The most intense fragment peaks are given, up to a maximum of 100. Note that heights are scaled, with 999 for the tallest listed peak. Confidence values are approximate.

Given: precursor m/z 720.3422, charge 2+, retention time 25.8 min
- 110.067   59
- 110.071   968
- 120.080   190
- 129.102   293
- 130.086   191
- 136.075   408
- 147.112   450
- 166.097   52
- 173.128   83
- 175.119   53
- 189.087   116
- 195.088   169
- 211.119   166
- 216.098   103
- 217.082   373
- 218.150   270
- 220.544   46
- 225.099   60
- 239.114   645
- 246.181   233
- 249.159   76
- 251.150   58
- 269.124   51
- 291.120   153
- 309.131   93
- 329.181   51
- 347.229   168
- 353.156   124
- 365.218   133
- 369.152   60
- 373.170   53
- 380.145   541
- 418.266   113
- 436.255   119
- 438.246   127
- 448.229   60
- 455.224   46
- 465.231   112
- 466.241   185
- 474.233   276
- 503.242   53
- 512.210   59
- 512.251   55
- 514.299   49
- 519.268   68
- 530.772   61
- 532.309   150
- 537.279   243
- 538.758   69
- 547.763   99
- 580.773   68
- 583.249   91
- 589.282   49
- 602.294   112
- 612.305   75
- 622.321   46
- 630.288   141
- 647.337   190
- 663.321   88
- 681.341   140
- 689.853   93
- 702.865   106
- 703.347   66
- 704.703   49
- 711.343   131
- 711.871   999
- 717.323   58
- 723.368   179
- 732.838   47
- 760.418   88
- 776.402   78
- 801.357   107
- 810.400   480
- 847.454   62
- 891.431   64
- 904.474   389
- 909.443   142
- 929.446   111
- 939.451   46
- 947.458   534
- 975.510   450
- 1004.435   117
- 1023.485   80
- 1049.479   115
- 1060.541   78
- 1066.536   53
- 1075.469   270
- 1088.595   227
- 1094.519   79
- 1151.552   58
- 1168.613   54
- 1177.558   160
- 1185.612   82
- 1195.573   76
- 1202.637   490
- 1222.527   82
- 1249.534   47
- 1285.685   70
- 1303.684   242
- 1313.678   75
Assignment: SEYIHSTGEAFAK
ID confidence: very strong
Modifications: none | Chemical formula: C64H94N16O22 | Calculated monoisotopic mass: 1438.6729 Da | Precursor error: -2.1 ppm | Bonds covered: 10 of 12 | Measured neutral mass: 1438.670 Da | Order not shown by the fragments: S1-E2, G8-E9
Peak annotations:
imm. H 110.071
imm. F 120.080
y1-H2O 129.102
y1-NH3 130.086
imm. Y 136.075
y1 147.112
a2 189.087
b2 217.082
y2 218.150
internal-HS 225.099
internal-IH 251.150
y3 365.218
b3 380.145
y4 436.255
y9-H2O++ 465.231
y9++ 474.233
y10++ 530.772
a5 602.294
y11++ 612.305
y6 622.321
b5 630.288
precursor-H2O++ 711.343
b6 717.323
y7 723.368
y8 810.400
y9-H2O 929.446
y9 947.458
b9 1004.435
y10 1060.541
b10 1075.469
b11 1222.527
Probably mixed in: HTNLAGSIDNATVK [z=2] - b2 239.114, y2 246.181, y3 347.229, b3 353.156, y4 418.266, b4 466.241, y5 532.309, b5 537.279, y6 647.337, y7 760.418, y8 847.454, y9 904.474, b9 909.443, y10 975.510, b10 1023.485, y11 1088.595, b11 1094.519, b12 1195.573, y12 1202.637, y13 1303.684

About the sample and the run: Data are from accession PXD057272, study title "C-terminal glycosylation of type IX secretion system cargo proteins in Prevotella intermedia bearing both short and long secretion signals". The analysed material came from Prevotella intermedia ATCC 25611 = DSM 20706. Sample details: strain: ATCC 25611; medium: brain-heart infusion and tryptic soy broth with hemin, vitamin K and cysteine; time: 24 h growth. The proteins were cleaved with trypsin. Instrument used: Orbitrap Fusion Lumos.